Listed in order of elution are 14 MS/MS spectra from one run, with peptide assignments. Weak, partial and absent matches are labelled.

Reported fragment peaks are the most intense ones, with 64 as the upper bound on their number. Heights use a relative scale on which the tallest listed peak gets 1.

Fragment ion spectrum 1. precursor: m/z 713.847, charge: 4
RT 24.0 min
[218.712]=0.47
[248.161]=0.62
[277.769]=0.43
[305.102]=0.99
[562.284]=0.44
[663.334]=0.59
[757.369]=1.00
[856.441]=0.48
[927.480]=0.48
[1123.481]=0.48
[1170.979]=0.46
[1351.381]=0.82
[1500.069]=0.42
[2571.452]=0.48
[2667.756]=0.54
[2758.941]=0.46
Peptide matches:
* KVEDGEVVAVTEESKEETTEGQTETK (confidence 60%)
* something unlisted (confidence 40%)
Marked peaks: {"y2+": 248.161, "y6+": 663.334, "b7+": 757.369, "b8+": 856.441, "b9+": 927.480}

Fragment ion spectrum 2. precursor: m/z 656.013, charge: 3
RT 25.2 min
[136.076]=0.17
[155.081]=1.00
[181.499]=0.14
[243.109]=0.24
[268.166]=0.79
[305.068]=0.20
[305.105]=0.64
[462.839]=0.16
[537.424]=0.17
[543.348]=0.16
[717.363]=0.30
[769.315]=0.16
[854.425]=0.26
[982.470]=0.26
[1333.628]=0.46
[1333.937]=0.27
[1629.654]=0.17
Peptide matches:
* GPLIVNQYVQHNQTQAR (confidence 90%)
Marked peaks: {"Y immonium": 136.076, "b2+": 155.081, "internal-NQ": 243.109, "b3+": 268.166, "y6+": 717.363, "y7+": 854.425}

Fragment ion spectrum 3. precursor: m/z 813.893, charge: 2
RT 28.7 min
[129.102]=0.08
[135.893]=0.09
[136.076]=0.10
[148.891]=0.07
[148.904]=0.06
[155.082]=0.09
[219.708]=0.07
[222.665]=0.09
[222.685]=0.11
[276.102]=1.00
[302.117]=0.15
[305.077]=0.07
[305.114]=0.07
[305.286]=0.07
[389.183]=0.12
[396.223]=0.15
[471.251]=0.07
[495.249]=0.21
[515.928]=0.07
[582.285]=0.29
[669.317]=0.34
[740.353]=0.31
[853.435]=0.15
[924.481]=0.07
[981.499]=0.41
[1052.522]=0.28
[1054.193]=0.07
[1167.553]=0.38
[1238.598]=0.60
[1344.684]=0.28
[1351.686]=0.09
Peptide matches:
* AGM[Oxidation]IADAGALASSGYQK (confidence 99%)
Marked peaks: {"y1-H2O+": 129.102, "Y immonium": 136.076, "b3+": 276.102, "b4+": 389.183, "b5-CH4SO+": 396.223, "y4+": 495.249, "y5+": 582.285, "y6+": 669.317, "y7+": 740.353, "y8+": 853.435, "y9+": 924.481, "y10+": 981.499, "y11+": 1052.522, "y12+": 1167.553, "y13+": 1238.598, "y14+": 1351.686}

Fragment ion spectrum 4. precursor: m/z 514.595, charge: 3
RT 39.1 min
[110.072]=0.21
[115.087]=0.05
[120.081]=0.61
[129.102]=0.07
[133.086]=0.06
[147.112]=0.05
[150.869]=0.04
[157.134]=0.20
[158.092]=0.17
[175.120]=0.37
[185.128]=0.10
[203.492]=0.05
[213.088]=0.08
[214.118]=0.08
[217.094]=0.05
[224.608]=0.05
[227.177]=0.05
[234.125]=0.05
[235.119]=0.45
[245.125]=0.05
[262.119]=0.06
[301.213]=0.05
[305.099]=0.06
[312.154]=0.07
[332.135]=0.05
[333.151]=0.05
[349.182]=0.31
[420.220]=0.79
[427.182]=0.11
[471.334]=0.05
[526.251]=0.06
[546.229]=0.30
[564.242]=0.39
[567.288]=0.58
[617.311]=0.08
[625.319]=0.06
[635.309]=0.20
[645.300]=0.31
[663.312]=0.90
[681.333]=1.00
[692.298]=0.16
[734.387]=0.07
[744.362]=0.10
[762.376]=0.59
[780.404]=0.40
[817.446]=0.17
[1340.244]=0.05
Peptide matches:
* HPDVDVVVNFASSR (confidence 99%)
Marked peaks: {"H immonium": 110.072, "F immonium": 120.081, "y1-NH3+": 158.092, "y1+": 175.120, "internal-PD": 213.088, "internal-VN": 214.118, "internal-NF-CO": 234.125, "b2+": 235.119, "y2-NH3+": 245.125, "internal-NF": 262.119, "internal-PDV": 312.154, "b3-H2O+": 332.135, "y3+": 349.182, "y4+": 420.220, "internal-PDVD": 427.182, "internal-PDVDV": 526.251, "b5-H2O+": 546.229, "b5+": 564.242, "y5+": 567.288, "internal-PDVDVV": 625.319, "b6-H2O+": 645.300, "b6+": 663.312, "y6+": 681.333, "a7+": 734.387, "b7-H2O+": 744.362, "b7+": 762.376, "y7+": 780.404}

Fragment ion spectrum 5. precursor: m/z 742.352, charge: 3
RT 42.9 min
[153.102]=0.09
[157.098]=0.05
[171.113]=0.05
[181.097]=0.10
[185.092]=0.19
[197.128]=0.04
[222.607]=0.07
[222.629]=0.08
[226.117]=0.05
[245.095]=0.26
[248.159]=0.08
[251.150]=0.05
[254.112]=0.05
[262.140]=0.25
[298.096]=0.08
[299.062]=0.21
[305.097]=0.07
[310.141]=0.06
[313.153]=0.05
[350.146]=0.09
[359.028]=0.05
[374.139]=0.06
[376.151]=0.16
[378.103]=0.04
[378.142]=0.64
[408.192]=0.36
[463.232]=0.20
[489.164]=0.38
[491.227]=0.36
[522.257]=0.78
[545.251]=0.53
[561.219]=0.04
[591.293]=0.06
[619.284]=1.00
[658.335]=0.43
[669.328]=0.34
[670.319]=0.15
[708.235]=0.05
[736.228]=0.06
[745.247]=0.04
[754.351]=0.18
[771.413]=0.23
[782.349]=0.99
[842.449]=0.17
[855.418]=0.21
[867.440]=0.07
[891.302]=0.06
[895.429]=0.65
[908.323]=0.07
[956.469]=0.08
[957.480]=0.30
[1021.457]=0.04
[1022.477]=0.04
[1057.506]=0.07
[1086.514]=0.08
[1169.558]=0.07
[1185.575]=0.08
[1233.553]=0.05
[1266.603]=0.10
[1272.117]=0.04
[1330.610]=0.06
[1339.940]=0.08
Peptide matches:
* [Gln->pyro-Glu]-QEHLQYLPM[Oxidation]EDAIIHC[Carbamidomethyl]TK (confidence 99%)
Marked peaks: {"internal-PM[Oxidation]": 245.095, "y2+": 248.159, "internal-HL": 251.150, "internal-HC[Carbamidomethyl]": 298.096, "b5++": 310.141, "a3+": 350.146, "internal-PM[Oxidation]E": 374.139, "b3+": 378.142, "y3+": 408.192, "a4+": 463.232, "internal-PM[Oxidation]ED": 489.164, "b4+": 491.227, "y4+": 545.251, "b5+": 619.284, "y5+": 658.335, "a6+": 754.351, "y6+": 771.413, "b6+": 782.349, "y7+": 842.449, "a7+": 867.440, "b7+": 895.429, "y8+": 957.480, "y17++": 1057.506, "y9+": 1086.514, "y10-CH4SO+": 1169.558, "y10+": 1233.553, "y11+": 1330.610}

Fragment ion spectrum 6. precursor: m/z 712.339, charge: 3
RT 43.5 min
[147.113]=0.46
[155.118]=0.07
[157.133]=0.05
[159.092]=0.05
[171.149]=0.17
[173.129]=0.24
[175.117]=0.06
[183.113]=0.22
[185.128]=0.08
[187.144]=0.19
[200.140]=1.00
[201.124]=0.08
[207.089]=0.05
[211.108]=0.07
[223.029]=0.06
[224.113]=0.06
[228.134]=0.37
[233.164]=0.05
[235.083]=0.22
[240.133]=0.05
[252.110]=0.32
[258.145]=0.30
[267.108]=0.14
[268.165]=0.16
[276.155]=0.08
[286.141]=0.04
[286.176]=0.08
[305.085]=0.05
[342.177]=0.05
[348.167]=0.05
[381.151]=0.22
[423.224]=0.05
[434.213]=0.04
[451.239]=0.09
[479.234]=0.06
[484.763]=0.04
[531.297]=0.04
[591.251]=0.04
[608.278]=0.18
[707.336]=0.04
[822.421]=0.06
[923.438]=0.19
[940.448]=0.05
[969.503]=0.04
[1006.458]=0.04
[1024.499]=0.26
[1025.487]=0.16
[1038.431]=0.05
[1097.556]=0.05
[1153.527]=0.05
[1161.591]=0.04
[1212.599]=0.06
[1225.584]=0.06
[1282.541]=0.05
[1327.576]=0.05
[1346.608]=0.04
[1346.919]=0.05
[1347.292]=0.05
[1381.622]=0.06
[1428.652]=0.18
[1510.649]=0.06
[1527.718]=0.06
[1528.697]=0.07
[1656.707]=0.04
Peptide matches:
* NINHEVTDDEFRELFEK (confidence 99%)
Marked peaks: {"y1+": 147.113, "internal-VT-CO": 173.129, "internal-VT-H2O": 183.113, "a2+": 200.140, "internal-VT": 201.124, "b2-NH3+": 211.108, "internal-NH-CO": 224.113, "b2+": 228.134, "internal-NH": 252.110, "y2-H2O+": 258.145, "internal-HE": 267.108, "y2+": 276.155, "b3+": 342.177, "internal-NHE": 381.151, "y3+": 423.224, "a4+": 451.239, "b4+": 479.234, "y7++": 484.763, "b5-NH3+": 591.251, "b5+": 608.278, "b6+": 707.336, "b9+": 1038.431, "y8+": 1097.556, "y9+": 1212.599, "y11+": 1428.652, "y12+": 1527.718}

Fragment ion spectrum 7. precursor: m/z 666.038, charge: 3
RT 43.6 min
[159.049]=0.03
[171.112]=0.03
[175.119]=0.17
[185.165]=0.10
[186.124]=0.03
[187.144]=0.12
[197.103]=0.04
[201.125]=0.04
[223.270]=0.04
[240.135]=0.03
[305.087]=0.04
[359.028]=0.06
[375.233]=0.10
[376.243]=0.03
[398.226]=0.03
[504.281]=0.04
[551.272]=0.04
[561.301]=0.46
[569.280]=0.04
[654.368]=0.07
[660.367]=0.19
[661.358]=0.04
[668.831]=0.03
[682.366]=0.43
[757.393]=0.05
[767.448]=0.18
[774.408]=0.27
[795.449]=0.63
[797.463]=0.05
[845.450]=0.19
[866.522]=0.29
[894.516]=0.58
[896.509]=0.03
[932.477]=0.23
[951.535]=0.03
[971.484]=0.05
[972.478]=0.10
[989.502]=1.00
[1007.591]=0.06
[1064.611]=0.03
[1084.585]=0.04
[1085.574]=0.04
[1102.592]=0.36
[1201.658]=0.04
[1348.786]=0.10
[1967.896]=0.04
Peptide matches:
* GRPGGGSLLVLGSANVGESLR (confidence 99%)
Marked peaks: {"internal-LG": 171.112, "y1+": 175.119, "b2-NH3+": 197.103, "internal-SL": 201.125, "y3+": 375.233, "b9++": 398.226, "y4+": 504.281, "b7-H2O+": 551.272, "y5+": 561.301, "b7+": 569.280, "a8+": 654.368, "y6+": 660.367, "b8+": 682.366, "y7-NH3+": 757.393, "a9+": 767.448, "y7+": 774.408, "b9+": 795.449, "y8+": 845.450, "a10+": 866.522, "b10+": 894.516, "y9+": 932.477, "y10-H2O+": 971.484, "y10-NH3+": 972.478, "y10+": 989.502, "b11+": 1007.591, "b12+": 1064.611, "y11-H2O+": 1084.585, "y11-NH3+": 1085.574, "y11+": 1102.592, "y12+": 1201.658}

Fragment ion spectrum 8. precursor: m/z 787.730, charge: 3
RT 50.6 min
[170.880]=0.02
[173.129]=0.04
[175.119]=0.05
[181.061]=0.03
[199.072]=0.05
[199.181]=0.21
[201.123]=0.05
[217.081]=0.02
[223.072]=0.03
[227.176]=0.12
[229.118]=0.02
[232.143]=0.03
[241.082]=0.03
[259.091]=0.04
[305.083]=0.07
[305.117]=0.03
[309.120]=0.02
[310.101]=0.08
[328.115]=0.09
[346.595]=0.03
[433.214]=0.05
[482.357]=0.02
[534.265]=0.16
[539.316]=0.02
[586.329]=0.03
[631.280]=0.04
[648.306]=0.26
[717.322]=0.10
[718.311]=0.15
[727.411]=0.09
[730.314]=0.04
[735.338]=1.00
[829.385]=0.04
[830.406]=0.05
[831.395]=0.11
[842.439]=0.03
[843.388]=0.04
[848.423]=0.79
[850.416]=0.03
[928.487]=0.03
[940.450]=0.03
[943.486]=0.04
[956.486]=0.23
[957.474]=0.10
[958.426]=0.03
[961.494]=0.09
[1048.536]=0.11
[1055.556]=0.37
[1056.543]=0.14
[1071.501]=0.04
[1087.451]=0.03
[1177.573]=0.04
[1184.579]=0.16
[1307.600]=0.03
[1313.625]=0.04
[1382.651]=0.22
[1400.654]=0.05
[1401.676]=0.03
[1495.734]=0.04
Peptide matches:
* ILYSHLDNVEESLLSNTNSGR (confidence 99%)
Marked peaks: {"internal-SL-CO": 173.129, "y1+": 175.119, "internal-ES-H2O": 199.072, "a2+": 199.181, "internal-SL": 201.123, "internal-ES": 217.081, "b2+": 227.176, "internal-LD": 229.118, "y2+": 232.143, "internal-EE-H2O": 241.082, "internal-EE": 259.091, "y4+": 433.214, "y5+": 534.265, "y6-NH3+": 631.280, "y6+": 648.306, "y7-H2O+": 717.322, "y7-NH3+": 718.311, "b6+": 727.411, "y7+": 735.338, "y8-H2O+": 830.406, "y8-NH3+": 831.395, "b7+": 842.439, "y8+": 848.423, "a8+": 928.487, "y9-H2O+": 943.486, "b8+": 956.486, "y9+": 961.494, "y10+": 1048.536, "b9+": 1055.556, "y11+": 1177.573, "b10+": 1184.579, "b11+": 1313.625, "b12-H2O+": 1382.651, "b12+": 1400.654, "b13-H2O+": 1495.734}

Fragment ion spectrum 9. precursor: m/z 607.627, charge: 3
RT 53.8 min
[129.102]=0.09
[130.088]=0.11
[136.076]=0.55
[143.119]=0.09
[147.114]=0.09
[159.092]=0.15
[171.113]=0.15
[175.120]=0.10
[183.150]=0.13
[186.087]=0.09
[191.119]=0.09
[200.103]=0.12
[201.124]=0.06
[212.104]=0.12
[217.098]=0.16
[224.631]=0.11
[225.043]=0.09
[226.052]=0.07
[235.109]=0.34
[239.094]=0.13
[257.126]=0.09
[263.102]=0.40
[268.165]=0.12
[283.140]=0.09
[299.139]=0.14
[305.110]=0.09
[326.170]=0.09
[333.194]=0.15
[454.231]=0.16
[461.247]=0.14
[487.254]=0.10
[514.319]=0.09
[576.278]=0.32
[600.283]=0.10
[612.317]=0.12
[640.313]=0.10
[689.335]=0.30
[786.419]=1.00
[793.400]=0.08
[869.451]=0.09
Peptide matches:
* FDLGAGGAAQM[Oxidation]PLDQWK (confidence 90%)
Marked peaks: {"y1-H2O+": 129.102, "y1-NH3+": 130.088, "internal-LG-CO": 143.119, "y1+": 147.114, "W immonium": 159.092, "internal-LG": 171.113, "internal-GAG": 186.087, "internal-AQ": 200.103, "a2+": 235.109, "internal-AGGA": 257.126, "b2+": 263.102, "internal-PLD": 326.170, "y2+": 333.194, "internal-PLDQ": 454.231, "y3+": 461.247, "y4+": 576.278, "b7-H2O+": 600.283, "internal-PLDQW": 640.313, "b8+": 689.335, "y6+": 786.419, "y7-CH4SO+": 869.451}

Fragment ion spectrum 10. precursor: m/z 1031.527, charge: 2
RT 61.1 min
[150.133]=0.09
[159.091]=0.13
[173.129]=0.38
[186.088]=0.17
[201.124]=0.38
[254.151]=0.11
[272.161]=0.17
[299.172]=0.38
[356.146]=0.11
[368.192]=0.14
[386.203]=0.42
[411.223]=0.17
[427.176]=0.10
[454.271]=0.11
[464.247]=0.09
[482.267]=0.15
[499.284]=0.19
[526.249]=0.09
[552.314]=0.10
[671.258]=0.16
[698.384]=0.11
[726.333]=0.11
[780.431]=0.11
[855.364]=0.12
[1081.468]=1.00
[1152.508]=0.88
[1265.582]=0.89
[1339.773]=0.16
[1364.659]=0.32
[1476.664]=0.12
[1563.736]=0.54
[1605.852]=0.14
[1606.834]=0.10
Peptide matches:
* SLANIAQVIAPEEAEDYTK (confidence 99%)
Marked peaks: {"a2+": 173.129, "internal-AN": 186.088, "b2+": 201.124, "b3-H2O+": 254.151, "b3+": 272.161, "internal-LAN": 299.172, "internal-PEE": 356.146, "b4-H2O+": 368.192, "b4+": 386.203, "y3+": 411.223, "b5-NH3+": 482.267, "b5+": 499.284, "y4+": 526.249, "b6-H2O+": 552.314, "b7+": 698.384, "y6+": 726.333, "b8-NH3+": 780.431, "y7+": 855.364, "y9+": 1081.468, "y10+": 1152.508, "y11+": 1265.582, "y12+": 1364.659, "y14+": 1563.736}

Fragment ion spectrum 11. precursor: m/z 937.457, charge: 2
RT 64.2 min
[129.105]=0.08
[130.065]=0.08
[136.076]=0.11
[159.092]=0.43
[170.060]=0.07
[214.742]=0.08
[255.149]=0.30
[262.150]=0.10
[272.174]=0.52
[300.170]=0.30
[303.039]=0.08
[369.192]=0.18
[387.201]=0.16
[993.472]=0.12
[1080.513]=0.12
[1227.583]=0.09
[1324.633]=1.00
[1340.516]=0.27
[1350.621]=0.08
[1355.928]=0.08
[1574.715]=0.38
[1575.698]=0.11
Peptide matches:
* WLSYPFSSSVTLDESR (confidence 90%)
Marked peaks: {"Y immonium": 136.076, "W immonium": 159.092, "y2+": 262.150, "a2+": 272.174, "b2+": 300.170, "b3-H2O+": 369.192, "b3+": 387.201, "y9+": 993.472, "y10+": 1080.513, "y11+": 1227.583, "y12+": 1324.633, "y14+": 1574.715}

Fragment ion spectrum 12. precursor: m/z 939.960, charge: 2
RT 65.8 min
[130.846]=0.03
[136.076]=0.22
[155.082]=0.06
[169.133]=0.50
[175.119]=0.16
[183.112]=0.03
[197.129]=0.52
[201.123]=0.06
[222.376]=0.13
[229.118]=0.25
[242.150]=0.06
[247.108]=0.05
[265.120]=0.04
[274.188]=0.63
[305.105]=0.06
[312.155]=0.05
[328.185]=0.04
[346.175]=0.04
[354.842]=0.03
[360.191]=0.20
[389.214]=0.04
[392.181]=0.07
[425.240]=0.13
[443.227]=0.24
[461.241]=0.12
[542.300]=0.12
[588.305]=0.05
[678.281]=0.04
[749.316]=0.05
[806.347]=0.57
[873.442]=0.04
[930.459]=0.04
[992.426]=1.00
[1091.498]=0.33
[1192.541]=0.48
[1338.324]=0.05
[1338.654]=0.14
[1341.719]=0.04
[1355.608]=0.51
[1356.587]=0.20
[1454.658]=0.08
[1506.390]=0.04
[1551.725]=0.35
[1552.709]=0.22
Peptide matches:
* LDVPVYTVWGAC[Carbamidomethyl]EDVR (confidence 99%)
Marked peaks: {"Y immonium": 136.076, "internal-VP-CO": 169.133, "y1+": 175.119, "internal-VP": 197.129, "a2+": 201.123, "b2+": 229.118, "internal-YT-H2O": 247.108, "internal-YT": 265.120, "y2+": 274.188, "internal-DVP": 312.155, "b3+": 328.185, "internal-PVY": 360.191, "y3+": 389.214, "b4+": 425.240, "internal-PVYT": 461.241, "y5+": 678.281, "y7+": 806.347, "y8+": 992.426, "y9+": 1091.498, "y10+": 1192.541, "y11+": 1355.608, "y13+": 1551.725}

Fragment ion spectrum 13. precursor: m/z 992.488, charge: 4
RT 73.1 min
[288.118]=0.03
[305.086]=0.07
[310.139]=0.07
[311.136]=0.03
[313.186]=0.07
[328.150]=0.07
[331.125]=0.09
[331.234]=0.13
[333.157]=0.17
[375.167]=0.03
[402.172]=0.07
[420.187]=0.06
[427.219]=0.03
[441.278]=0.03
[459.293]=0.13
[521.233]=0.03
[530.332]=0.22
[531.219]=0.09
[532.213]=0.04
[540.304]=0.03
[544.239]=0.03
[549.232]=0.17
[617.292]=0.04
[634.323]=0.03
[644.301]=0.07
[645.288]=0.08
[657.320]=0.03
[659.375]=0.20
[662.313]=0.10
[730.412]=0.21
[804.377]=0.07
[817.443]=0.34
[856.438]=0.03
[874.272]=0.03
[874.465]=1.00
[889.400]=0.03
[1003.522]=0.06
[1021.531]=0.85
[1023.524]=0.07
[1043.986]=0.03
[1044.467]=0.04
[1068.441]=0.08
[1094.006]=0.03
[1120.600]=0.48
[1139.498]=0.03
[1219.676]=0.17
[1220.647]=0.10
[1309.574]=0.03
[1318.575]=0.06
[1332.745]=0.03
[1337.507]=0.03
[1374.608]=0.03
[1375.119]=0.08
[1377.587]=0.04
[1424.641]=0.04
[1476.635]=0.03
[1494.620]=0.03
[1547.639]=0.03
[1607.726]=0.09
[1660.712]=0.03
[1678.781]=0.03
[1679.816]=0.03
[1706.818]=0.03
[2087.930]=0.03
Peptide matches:
* AFNSELGTSYAPFEYHGHEAPETVLVVFGSAEAQLAK (confidence 90%)
Marked peaks: {"internal-SAE": 288.118, "internal-PET-H2O": 310.139, "internal-AQL": 313.186, "internal-PET": 328.150, "internal-NSE": 331.125, "y3+": 331.234, "b3+": 333.157, "b4-H2O+": 402.172, "b4+": 420.187, "internal-PETV": 427.219, "y4+": 459.293, "a5+": 521.233, "y5+": 530.332, "b5-H2O+": 531.219, "b5-NH3+": 532.213, "internal-PETVL": 540.304, "b5+": 549.232, "a6+": 634.323, "b6-H2O+": 644.301, "b6-NH3+": 645.288, "y6+": 659.375, "b6+": 662.313, "y7+": 730.412, "y8+": 817.443, "y9+": 874.465, "b9-H2O+": 889.400, "y10-H2O+": 1003.522, "y10+": 1021.531, "y11+": 1120.600, "y12+": 1219.676, "b24-NH3++": 1309.574, "y13+": 1332.745, "b15-NH3+": 1660.712}

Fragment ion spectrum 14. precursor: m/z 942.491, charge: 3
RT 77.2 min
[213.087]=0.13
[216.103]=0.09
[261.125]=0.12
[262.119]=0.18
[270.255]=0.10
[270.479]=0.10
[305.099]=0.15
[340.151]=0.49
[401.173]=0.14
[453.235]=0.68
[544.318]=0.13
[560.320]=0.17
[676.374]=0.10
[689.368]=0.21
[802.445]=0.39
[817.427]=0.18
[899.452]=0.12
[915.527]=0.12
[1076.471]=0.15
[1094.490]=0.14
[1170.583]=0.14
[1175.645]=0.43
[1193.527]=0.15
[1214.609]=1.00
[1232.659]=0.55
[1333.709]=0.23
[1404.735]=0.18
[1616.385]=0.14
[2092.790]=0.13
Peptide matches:
* FNTGAGTQETSIITATGPYIIEWNLK (confidence 90%)
Marked peaks: {"internal-PY": 261.125, "b2+": 262.119, "y4+": 560.320, "y5+": 689.368, "y6+": 802.445, "y7+": 915.527, "b11-H2O+": 1076.471, "b11+": 1094.490, "y9+": 1175.645, "y10+": 1232.659, "y11+": 1333.709, "y12+": 1404.735}

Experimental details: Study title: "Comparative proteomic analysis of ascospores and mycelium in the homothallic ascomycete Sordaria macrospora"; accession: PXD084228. Species sampled: Sordaria macrospora. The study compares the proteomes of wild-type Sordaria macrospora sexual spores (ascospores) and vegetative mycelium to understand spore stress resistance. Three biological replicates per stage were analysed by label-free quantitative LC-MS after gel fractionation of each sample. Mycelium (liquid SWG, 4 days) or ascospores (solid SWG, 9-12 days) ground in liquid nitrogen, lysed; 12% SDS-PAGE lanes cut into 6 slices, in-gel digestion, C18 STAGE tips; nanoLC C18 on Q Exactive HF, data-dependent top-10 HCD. The sample: genotype: wild type; medium: SWG medium. The proteins had been digested by trypsin. Mass spectrometer Q Exactive HF, fragmentation HCD.